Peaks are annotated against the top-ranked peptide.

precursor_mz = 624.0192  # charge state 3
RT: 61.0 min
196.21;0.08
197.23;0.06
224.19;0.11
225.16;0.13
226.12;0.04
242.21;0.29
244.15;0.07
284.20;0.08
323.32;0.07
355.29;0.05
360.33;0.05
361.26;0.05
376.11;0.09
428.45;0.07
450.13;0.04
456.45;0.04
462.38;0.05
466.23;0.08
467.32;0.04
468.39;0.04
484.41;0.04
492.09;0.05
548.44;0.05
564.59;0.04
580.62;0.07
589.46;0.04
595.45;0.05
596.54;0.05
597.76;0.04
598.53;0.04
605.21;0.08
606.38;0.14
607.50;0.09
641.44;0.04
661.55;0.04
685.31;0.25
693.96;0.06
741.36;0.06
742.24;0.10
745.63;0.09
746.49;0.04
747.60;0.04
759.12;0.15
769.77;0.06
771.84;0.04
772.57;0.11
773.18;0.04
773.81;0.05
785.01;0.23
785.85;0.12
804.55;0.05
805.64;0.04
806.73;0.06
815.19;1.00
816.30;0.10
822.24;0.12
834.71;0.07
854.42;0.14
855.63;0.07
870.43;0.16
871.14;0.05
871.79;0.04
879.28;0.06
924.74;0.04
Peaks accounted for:
815.19 → y13 2+
242.21 → b2
225.16 → b2-NH3
224.19 → b2-H2O
466.23 → b4-H2O
693.96 → y11 2+
355.29 → b3
360.33 → y2
804.55 → y6
484.41 → b4
Peptide candidates:
1. IQLELNQVKSEIDRK(+57.02)	20%
2. IQLELNQVKSEID(+57.02)RK	15%
3. IQLELNQVK(+57.02)SEIDRK	15%
4. IQLELNQVKSE(+57.02)IDRK	15%
Positional isomers that this scan does not fully resolve.

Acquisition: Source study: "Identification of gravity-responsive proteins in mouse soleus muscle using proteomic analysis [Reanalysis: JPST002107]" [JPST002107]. The sample comes from Mus musculus. The proteins had been digested by trypsin. Precursors were fragmented using CID; instrument: LTQ Orbitrap Elite. Fragment tolerance: 0.5 m/z.